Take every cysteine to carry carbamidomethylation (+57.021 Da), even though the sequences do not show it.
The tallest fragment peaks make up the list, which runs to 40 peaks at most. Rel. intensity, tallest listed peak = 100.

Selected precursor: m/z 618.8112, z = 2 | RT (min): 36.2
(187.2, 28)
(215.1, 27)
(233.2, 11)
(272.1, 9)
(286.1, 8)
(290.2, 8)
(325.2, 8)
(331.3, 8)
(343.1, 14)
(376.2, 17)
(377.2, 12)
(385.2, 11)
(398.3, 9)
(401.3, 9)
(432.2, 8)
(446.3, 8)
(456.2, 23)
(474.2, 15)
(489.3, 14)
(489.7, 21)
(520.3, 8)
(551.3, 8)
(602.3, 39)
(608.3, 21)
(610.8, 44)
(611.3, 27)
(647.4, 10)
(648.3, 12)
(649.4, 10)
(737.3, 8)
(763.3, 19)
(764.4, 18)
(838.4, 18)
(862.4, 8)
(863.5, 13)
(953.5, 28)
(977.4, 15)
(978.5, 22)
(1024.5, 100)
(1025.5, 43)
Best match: FLDVDKEQSR
Estimated probability: 60%
Measured neutral mass: 1235.608 Da
Fragment matches:
(187.2, 28) ?
(215.1, 27) ?
(233.2, 11) a2
(272.1, 9) ?
(286.1, 8) ?
(290.2, 8) ?
(325.2, 8) ?
(331.3, 8) ?
(343.1, 14) ?
(376.2, 17) b3
(377.2, 12) ?
(385.2, 11) ?
(398.3, 9) ?
(401.3, 9) ?
(432.2, 8) ?
(446.3, 8) ?
(456.2, 23) ?
(474.2, 15) ?
(489.3, 14) ?
(489.7, 21) ?
(520.3, 8) ?
(551.3, 8) ?
(602.3, 39) ?
(608.3, 21) ?
(610.8, 44) ?
(611.3, 27) ?
(647.4, 10) y5
(648.3, 12) ?
(649.4, 10) ?
(737.3, 8) ?
(763.3, 19) ?
(764.4, 18) ?
(838.4, 18) ?
(862.4, 8) ?
(863.5, 13) ?
(953.5, 28) ?
(977.4, 15) ?
(978.5, 22) ?
(1024.5, 100) ?
(1025.5, 43) ?

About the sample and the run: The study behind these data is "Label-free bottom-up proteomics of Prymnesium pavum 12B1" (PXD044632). Taxonomy: Prymnesium parvum. Sample details: strain: 12B1; material: lyophilized cell pellet; extract: tryptic peptides (urea/SDS lysate). Digestion was done with trypsin. Instrument: Orbitrap Fusion, CID. Fragment m/z values are accurate only to about 0.5.